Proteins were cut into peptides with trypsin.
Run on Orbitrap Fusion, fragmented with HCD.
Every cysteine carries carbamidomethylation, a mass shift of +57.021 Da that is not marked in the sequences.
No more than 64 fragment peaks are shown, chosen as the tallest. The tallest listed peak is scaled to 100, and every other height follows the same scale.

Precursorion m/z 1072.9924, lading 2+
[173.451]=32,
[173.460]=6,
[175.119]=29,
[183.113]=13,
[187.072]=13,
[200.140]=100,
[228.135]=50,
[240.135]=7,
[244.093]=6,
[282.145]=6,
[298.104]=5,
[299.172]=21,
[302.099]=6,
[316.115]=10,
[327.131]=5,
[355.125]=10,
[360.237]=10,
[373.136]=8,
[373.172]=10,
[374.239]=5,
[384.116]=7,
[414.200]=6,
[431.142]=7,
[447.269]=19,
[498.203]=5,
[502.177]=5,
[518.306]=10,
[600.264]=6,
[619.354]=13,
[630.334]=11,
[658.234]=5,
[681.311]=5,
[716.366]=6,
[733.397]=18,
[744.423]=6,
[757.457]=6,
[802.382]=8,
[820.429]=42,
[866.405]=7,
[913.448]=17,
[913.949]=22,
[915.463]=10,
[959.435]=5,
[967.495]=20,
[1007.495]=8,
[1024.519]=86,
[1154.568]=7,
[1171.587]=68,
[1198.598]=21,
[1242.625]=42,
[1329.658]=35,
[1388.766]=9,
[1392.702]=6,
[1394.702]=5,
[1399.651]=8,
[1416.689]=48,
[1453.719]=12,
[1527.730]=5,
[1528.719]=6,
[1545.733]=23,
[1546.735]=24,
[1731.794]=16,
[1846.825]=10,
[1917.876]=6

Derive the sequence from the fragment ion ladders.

The precursor at m/z 1072.9924 with charge 2+ has a neutral mass of 2143.970 Da.

For the y series, read from the C-terminus and start from water plus a proton (19.018):
y1 175.119: +156.101 = R
y3 360.237: +185.118 = a gap that fits G + K (order open)
y4 447.269: +87.032 = S
y5 518.306: +71.037 = A
y6 619.354: +101.048 = T
y7 733.397: +114.043 = N
y8 820.429: +87.032 = S
y9 967.495: +147.066 = F
y10 1024.519: +57.024 = G
y11 1171.587: +147.068 = F
y12 1242.625: +71.038 = A
y13 1329.658: +87.033 = S
y14 1416.689: +87.031 = S
y15 1545.733: +129.044 = E
y? 1731.794: +186.061 = a gap that fits W, or A + D, or E + G (order open)
y? 1846.825: +115.031 = D
y? 1917.876: +71.051 = A
Delta (MH+ - last y): 227.10 = an unread stretch

Series: b; read from: N-terminus; start: a proton (1.007):
b2 228.135: +227.128 = a gap that fits A + R, or L/I + N, or Q + V (order open)
b3 299.172: +71.037 = A
b4 414.200: +115.028 = D
b? 600.264: +186.064 = a gap that fits W, or A + D, or E + G (order open)

These steps get as far as <227.128>AD<186.064>ESSAFGFSNTAS<185.118>R, leaving the gaps open.

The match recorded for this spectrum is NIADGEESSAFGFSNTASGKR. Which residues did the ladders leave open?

NI weighs 227.127, for the gap of 227.128.
GE weighs 186.064, for the gap of 186.064.
GK weighs 185.116, for the gap of 185.118.
The peptide's calculated mass is 2143.977 Da.

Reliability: secure
Assigned peaks: 175.119 (y1); 187.072 (int(AD)); 200.140 (a2); 228.135 (b2); 244.093 (int(ADG)); 282.145 (b3-NH3); 298.104 (int(GEE-H2O)); 299.172 (b3); 302.099 (int(DGE)); 316.115 (int(GEE)); 360.237 (y3); 373.136 (int(ADGE)); 414.200 (b4); 431.142 (int(DGEE)); 447.269 (y4); 518.306 (y5); 600.264 (b6); 619.354 (y6); 716.366 (y7-NH3); 733.397 (y7); 820.429 (y8); 866.405 (y17^2); 959.435 (y19^2); 967.495 (y9); 1007.495 (y10-NH3); 1024.519 (y10); 1154.568 (y11-NH3); 1171.587 (y11); 1242.625 (y12); 1329.658 (y13); 1399.651 (y14-NH3); 1416.689 (y14); 1527.730 (y15-H2O); 1528.719 (y15-NH3); 1545.733 (y15); 1546.735 (y15 13C); 1731.794 (y17); 1846.825 (y18); 1917.876 (y19)